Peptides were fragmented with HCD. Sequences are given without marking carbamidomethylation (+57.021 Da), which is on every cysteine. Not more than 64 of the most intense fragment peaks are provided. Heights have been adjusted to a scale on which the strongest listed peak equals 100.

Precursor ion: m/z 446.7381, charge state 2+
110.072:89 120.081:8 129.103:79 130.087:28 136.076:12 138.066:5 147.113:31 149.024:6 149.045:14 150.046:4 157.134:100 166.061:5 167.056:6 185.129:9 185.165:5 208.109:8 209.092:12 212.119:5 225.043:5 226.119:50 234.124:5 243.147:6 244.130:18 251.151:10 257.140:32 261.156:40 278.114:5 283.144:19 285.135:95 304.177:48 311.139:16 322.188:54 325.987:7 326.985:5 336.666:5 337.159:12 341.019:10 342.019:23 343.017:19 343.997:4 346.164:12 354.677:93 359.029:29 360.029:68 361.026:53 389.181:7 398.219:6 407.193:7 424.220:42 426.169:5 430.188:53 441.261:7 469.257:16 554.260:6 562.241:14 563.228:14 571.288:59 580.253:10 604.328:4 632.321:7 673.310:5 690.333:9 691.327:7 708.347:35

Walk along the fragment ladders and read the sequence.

The precursor has m/z 446.7381 and charge 2+, which gives a neutral mass of 891.462 Da.

From the C-terminus, the y series, with water plus one proton (19.018) as its origin:
y1 147.113: +128.095 = K
y2 261.156: +114.043 = N
y3 424.220: +163.064 = Y
y4 571.288: +147.068 = F
y5 708.347: +137.059 = H
Going from the last y ion to the whole peptide (MH+): 184.12 = tentatively A + L/I, order unknown

The b series goes from the N-terminus, and its starting value is a proton (1.007):
b2 185.129: +184.122 = tentatively A + L/I, order unknown
b3 322.188: +137.059 = H
b4 469.257: +147.069 = F
b5 632.321: +163.064 = Y
From the last b ion up to MH+ less water: 242.14 = tentatively E + L/I, or K + N, order unknown

The steps fix [184.122]HFYNK, where a mass stands for residues that they leave open.

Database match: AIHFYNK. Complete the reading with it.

184.122 Da is AI, whose residues add up to 184.121.
Peptide mass: 891.460 Da (calculated).

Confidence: confident
Ions assigned: a_2 = 157.134, int HF = 285.135, y_5(2+) = 354.677, imm H = 110.072, y_1-H2O = 129.103, y_4 = 571.288, b_3 = 322.188, b_3-H2O = 304.177, y_3 = 424.220, y_2 = 261.156, y_5 = 708.347, int HF-CO = 257.140, y_1 = 147.113, y_1-NH3 = 130.087, int FY-CO = 283.144, y_2-NH3 = 244.130, b_4 = 469.257, int FY = 311.139, int HFYN = 562.241, imm Y = 136.076, y_5-NH3(2+) = 346.164, int IH = 251.151, b_2 = 185.129, imm F = 120.081, a_4 = 441.261, y_5-NH3 = 691.327, y_3-NH3 = 407.193, b_5 = 632.321, y_4-NH3 = 554.260, y_2-H2O = 243.147, int IHF = 398.219, int YN = 278.114, a_5 = 604.328